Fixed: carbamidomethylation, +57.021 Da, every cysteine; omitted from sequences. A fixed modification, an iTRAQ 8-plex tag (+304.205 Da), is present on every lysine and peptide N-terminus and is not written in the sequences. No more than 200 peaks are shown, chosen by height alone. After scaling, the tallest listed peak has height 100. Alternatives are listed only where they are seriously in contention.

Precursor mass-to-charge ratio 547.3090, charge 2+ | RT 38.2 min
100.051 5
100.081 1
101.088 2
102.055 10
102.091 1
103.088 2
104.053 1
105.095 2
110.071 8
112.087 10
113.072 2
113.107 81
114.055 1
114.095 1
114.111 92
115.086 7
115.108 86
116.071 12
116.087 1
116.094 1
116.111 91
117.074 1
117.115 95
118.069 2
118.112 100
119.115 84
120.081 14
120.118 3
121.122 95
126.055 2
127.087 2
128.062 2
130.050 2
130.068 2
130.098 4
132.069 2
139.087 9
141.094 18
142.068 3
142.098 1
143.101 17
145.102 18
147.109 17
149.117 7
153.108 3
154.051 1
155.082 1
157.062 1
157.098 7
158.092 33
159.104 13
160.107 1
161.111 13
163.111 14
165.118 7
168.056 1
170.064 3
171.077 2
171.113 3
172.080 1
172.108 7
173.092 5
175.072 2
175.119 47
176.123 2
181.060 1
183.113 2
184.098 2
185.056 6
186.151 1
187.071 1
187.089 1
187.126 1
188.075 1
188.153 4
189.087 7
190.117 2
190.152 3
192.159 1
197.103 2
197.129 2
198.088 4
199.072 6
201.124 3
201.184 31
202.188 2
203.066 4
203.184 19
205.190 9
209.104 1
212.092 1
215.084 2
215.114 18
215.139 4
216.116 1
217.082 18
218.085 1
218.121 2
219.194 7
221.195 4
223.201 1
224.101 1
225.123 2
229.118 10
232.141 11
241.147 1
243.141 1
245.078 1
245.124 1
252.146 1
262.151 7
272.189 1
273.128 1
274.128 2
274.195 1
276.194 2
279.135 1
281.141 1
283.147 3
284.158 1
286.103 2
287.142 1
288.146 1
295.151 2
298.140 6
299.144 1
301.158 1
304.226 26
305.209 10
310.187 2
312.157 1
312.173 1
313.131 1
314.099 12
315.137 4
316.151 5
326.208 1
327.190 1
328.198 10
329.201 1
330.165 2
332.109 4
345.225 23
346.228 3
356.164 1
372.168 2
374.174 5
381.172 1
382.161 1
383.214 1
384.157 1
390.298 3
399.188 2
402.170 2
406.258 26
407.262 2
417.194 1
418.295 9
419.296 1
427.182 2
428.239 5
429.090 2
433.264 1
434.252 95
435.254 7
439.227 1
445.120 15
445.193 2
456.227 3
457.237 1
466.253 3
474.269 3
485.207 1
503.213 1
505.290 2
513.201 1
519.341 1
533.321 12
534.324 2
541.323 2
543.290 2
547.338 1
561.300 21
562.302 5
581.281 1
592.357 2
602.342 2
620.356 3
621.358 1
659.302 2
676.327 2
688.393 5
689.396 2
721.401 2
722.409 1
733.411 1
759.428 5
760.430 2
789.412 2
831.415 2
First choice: LDSELGR
Confidence in the match: 0.99
Other contenders: none in contention
Mods: only the fixed ones; Molecular formula: C39[13C]7H80N13[15N]O16; Matched intensity: 58%; Precursor neutral mass: 1092.603 Da
Ion assignments: 118.112: reporter | 121.122: reporter | 117.115: reporter | 114.111: reporter | 116.111: reporter | 115.108: reporter | 119.115: reporter | 113.107: reporter | 175.119: y(1) | 158.092: y(1)-NH3 | 345.225: y(3) | 561.300: y(5) | 215.114: y(2)-NH3 | 314.099: internal DSE-H2O | 533.321: b(2) | 232.141: y(2) | 305.209: whole tag | 102.055: imm E | 328.198: y(3)-NH3 | 112.087: imm R-NH3 | 418.295: b(1) | 562.302: y(5) isotope | 332.109: internal DSE | 474.269: y(4) | 620.356: b(3) | 346.228: y(3) isotope | 390.298: a(1) | 120.118: reporter | 602.342: b(3)-H2O | 176.123: y(1) isotope | 676.327: y(6) | 543.290: y(5)-H2O | 534.324: b(2) isotope | 330.165: internal SEL | 592.357: a(3) | 659.302: y(6)-NH3 | 445.193: internal DSEL | 329.201: y(3)-NH3 isotope | 216.116: y(2)-NH3 isotope | 457.237: y(4)-NH3 | 312.157: internal SEL-H2O | 419.296: b(1) isotope | 621.358: b(3) isotope

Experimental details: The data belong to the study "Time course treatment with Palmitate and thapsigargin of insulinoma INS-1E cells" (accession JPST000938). Taxonomy: Rattus rattus. Sample conditions: material: INS-1E insulinoma cells; strain: INS-1E. The sample was digested using trypsin. Note that the data were acquired on LTQ Orbitrap Velos with HCD fragmentation.